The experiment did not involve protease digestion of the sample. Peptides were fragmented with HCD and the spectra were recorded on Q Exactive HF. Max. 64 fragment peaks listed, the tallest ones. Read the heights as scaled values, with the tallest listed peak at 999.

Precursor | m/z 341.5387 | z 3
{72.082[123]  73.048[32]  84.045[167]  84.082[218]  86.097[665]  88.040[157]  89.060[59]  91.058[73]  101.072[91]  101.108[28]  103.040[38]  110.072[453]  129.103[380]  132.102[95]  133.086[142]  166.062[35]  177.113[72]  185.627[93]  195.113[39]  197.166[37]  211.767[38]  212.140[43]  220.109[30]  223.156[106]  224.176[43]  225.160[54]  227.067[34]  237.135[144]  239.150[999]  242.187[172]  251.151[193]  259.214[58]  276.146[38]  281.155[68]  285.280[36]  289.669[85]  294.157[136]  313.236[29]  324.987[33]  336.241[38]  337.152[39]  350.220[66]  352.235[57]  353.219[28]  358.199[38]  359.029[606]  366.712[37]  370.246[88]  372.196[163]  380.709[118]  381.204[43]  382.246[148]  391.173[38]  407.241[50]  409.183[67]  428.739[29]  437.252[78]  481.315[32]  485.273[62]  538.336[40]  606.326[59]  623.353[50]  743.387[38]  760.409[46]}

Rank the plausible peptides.
KLQDGVHII - 99%

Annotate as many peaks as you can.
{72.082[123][V immonium]  73.048[32][unknown]  84.045[167][Q-17 immonium]  84.082[218][K-17 immonium]  86.097[665][L/I immonium]  88.040[157][D immonium]  89.060[59][unknown]  91.058[73][unknown]  101.072[91][Q immonium]  101.108[28][a1]  103.040[38][unknown]  110.072[453][H immonium]  129.103[380][unknown]  132.102[95][y1]  133.086[142][unknown]  166.062[35][unknown]  177.113[72][b3-17^2]  185.627[93][b3^2]  195.113[39][unknown]  197.166[37][unknown]  211.767[38][unknown]  212.140[43][unknown]  220.109[30][unknown]  223.156[106][unknown]  224.176[43][b2-18]  225.160[54][b2-17]  227.067[34][unknown]  237.135[144][unknown]  239.150[999][unknown]  242.187[172][b2]  251.151[193][unknown]  259.214[58][unknown]  276.146[38][unknown]  281.155[68][unknown]  285.280[36][unknown]  289.669[85][unknown]  294.157[136][GVH internal]  313.236[29][unknown]  324.987[33][unknown]  336.241[38][unknown]  337.152[39][unknown]  350.220[66][VHI internal]  352.235[57][b3-18]  353.219[28][b3-17]  358.199[38][unknown]  359.029[606][unknown]  366.712[37][unknown]  370.246[88][b3]  372.196[163][unknown]  380.709[118][b7-18^2]  381.204[43][b7-17^2]  382.246[148][y3]  391.173[38][unknown]  407.241[50][GVHI internal]  409.183[67][DGVH internal]  428.739[29][unknown]  437.252[78][b8-18^2]  481.315[32][y4]  485.273[62][b4]  538.336[40][y5]  606.326[59][unknown]  623.353[50][b6-18]  743.387[38][unknown]  760.409[46][b7-18]}

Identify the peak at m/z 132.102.
The peak at m/z 132.102 belongs to y1, i.e. the last residue (I), charge 1+.